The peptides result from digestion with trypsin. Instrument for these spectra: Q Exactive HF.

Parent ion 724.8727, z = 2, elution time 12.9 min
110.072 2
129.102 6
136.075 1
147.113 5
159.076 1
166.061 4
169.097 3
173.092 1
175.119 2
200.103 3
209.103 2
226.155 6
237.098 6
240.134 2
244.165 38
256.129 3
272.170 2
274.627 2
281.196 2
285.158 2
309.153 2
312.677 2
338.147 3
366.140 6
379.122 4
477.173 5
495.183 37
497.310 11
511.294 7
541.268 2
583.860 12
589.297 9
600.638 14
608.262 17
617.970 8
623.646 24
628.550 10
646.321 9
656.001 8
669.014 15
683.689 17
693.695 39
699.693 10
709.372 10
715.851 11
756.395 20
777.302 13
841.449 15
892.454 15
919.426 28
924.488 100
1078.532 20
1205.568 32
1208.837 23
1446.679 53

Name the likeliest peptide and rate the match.
[+27.9949]-HAEELKESPGVPK
Assignment confidence: 0.90

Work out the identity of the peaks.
{"244.165": "y_2", "495.183": "b_4", "1205.568": "b_11", "608.262": "b_5", "497.310": "y_5", "226.155": "y_2-H2O", "129.102": "y_1-H2O", "237.098": "b_2", "366.140": "b_3", "477.173": "b_4-H2O", "147.113": "y_1", "166.061": "b_1", "338.147": "a_3", "209.103": "a_2", "110.072": "imm. H"}

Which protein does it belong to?
Biotin carboxylase (CHLRE_08g359350v5, A0A2K3DGE7), residues 485 to 497.

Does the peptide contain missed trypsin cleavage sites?
Total missed: 1 (after K6).